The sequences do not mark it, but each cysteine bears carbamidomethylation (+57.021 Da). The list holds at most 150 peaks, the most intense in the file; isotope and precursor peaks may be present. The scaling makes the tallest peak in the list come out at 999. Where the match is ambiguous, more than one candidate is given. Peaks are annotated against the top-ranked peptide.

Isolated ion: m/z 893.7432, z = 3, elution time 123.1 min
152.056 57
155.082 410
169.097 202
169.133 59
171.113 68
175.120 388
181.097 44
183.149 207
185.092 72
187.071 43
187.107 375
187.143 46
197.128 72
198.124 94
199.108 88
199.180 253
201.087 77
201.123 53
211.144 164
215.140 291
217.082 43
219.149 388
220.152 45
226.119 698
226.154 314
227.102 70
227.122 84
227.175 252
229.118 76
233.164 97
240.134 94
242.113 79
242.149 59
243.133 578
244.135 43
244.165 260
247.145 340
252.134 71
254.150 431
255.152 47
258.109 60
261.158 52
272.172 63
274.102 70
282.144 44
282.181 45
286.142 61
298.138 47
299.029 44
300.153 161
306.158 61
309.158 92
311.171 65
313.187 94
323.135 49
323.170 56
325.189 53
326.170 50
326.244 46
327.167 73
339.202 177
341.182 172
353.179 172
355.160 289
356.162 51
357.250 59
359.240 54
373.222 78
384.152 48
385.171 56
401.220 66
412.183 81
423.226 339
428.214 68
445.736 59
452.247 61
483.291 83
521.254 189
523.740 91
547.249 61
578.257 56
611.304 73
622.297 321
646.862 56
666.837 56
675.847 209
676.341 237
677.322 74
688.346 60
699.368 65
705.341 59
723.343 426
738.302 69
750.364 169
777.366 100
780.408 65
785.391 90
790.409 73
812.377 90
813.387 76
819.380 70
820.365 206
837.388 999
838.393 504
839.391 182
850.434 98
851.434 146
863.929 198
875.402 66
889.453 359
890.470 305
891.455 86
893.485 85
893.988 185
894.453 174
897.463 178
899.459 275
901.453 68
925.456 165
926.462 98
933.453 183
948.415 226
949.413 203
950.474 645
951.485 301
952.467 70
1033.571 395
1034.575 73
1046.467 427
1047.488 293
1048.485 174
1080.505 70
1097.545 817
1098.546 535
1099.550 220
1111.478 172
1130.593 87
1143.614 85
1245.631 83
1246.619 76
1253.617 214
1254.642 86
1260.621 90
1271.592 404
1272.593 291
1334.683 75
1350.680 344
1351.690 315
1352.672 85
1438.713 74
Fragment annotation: 175.120 is y1; 306.158 is y2; 521.254 is y4; 622.297 is y5; 723.343 is y6; 837.388 is y7; 950.474 is y8; 1097.545 is y9; 1253.617 is y11; 1350.680 is y12; 675.847 is y12(2+); 243.133 is b2; 948.415 is b8; 1111.478 is b9; 705.341 is y6-H2O; 819.380 is y7-H2O; 820.365 is y7-NH3; 933.453 is y8-NH3; 1080.505 is y9-NH3; 666.837 is y12-H2O(2+); 215.140 is a2; 242.113 is internal SPG; 254.150 is internal PGV; 341.182 is internal SPGV; 355.160 is internal PQE; 401.220 is internal PGVF; 412.183 is internal PQEG; 244.135 is b2 iso1; 255.152 is internal PGV iso1; 356.162 is internal PQE iso1; 838.393 is y7 iso1; 839.391 is y7 iso2; 949.413 is b8 iso1; 951.485 is y8 iso1; 1098.546 is y9 iso1; 1099.550 is y9 iso2; 1351.690 is y12 iso1
Proposed peptide: LEMPQEGYYMSPGVFLNTTNTMR (almost certain)
Mass error: -3.8 ppm
Bond coverage: 13 of 22
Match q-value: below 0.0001
Observed mass: 2678.208 Da
Stretches of unproven order: L1-E2, M3-Y8, M10-S11, G13-V14, N20-T21

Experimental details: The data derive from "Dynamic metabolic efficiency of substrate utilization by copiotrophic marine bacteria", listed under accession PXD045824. Species listed for the study: Alteromonas macleodii and Ruegeria pomeroyi DSS-3. The sample: strain: DSS-3; material: cells; medium: acetate. The enzyme used for digestion was trypsin. The mass spectrometer was Orbitrap Fusion.